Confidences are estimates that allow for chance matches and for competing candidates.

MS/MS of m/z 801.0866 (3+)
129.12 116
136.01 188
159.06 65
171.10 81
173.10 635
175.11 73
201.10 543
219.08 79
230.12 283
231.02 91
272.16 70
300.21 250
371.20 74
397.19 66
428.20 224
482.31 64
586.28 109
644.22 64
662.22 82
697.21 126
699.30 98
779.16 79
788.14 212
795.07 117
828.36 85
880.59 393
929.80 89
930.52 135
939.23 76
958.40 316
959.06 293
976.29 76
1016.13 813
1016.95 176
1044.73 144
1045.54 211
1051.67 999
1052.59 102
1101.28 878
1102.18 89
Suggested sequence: no peptide assigned
Observed mass: 2400.238 Da

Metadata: Peptides were produced with trypsin as the protease. Fragmentation by HCD; spectra measured on Orbitrap Fusion. Fragment tolerance: 0.5 m/z.